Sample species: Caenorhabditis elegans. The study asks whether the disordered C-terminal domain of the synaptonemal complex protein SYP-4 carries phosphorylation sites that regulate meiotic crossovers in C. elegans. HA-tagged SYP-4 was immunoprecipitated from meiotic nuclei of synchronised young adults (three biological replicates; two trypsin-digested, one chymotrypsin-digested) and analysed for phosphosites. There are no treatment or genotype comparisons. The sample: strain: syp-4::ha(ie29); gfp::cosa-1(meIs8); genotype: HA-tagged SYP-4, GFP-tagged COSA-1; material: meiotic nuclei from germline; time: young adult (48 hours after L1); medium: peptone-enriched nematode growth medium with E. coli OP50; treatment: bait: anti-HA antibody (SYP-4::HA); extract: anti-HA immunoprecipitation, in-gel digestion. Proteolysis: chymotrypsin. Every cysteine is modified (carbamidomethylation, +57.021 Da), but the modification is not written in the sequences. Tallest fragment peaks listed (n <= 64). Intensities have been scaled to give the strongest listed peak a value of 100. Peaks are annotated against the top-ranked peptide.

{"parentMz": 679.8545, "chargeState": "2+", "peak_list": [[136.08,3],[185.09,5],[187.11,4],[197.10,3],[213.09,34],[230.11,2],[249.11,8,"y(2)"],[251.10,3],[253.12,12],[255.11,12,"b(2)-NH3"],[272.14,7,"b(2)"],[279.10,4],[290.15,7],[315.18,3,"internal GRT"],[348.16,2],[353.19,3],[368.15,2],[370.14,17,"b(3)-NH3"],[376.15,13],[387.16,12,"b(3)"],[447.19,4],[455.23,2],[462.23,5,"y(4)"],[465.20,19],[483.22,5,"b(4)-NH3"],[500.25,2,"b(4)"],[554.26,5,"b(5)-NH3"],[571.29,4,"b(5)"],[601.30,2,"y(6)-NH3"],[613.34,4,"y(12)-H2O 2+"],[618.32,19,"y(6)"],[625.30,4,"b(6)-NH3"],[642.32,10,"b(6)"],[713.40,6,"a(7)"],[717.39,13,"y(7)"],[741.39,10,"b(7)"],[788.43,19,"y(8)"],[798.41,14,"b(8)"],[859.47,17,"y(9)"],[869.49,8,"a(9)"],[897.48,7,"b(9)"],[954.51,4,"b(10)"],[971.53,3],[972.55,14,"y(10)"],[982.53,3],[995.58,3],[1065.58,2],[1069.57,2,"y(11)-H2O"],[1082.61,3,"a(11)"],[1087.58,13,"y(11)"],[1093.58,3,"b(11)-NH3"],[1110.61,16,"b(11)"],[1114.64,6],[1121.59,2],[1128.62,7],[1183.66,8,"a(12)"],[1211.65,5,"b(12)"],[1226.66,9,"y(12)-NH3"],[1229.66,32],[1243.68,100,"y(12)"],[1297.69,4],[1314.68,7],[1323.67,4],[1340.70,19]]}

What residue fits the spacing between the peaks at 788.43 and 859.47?
Here the gap is 71.04, a match for alanine (A) with its residue mass of 71.04.

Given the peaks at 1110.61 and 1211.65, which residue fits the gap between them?
The residue mass of threonine (T) is 101.05, which matches the gap of 101.04.

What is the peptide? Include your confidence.
DRDLAAVGVGRTE
Estimated confidence: high, 99%
Alternatives: none close

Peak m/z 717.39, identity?
m/z 717.39 is assigned as y(7), that is, the last 7 residues (VGVGRTE), charge 1+.

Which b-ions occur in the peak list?
b2, b3, b4, b5, b6, b7, b8, b9, b10, b11 and b12.